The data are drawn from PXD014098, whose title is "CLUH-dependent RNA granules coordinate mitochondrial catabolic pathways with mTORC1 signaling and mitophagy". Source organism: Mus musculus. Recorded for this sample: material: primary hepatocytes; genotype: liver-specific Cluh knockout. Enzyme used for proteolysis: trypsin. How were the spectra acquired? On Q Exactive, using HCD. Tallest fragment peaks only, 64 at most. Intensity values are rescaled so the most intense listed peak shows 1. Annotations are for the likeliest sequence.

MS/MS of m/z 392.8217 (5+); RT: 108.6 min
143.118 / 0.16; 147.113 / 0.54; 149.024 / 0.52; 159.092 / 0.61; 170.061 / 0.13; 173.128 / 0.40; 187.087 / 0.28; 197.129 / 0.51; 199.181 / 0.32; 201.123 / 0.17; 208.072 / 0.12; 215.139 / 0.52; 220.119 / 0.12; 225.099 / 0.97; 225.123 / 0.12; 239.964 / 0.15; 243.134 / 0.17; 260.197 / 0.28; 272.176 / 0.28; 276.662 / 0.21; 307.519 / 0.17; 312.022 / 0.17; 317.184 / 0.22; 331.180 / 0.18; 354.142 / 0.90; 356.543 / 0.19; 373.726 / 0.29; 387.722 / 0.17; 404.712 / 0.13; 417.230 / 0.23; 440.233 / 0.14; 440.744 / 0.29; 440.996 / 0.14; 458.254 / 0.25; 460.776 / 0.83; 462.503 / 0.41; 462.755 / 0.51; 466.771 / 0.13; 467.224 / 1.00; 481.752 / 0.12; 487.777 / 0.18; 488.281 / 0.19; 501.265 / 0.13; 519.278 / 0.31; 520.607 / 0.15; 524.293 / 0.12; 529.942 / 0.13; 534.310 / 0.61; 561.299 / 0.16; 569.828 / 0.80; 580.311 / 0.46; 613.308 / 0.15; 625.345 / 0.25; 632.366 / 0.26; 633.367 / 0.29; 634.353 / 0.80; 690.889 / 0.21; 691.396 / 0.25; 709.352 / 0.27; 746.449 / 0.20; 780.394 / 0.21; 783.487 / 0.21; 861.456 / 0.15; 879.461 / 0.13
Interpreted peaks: 147.113 -> y1 +K | 260.197 -> y2 +I | 783.487 -> y7 | 460.776 -> y8(2+) +H | 307.519 -> y8(3+) | 534.310 -> y9(2+) +F | 356.543 -> y9(3+) | 569.828 -> y10(2+) +A | 634.353 -> y11(2+) +E | 690.889 -> y12(2+) +L | 201.123 -> b2 +LS | 467.224 -> b4 +HE | 580.311 -> b5 +L | 625.345 -> y11-H2O(2+) | 173.128 -> a2 | 354.142 -> int SHE | 691.396 -> y12(2+)+i
ID: LSHELLEAFHNRGPVIK [firm]
Mods: none | Molecular formula: C89H142N26O24 | Precursor error: +1.6 ppm | Matched intensity: 41% | Cleavages seen: 10 of 16 | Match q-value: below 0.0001 | Species: Mus musculus | Order not shown by the fragments: L1-S2, H3-E4, N11-V15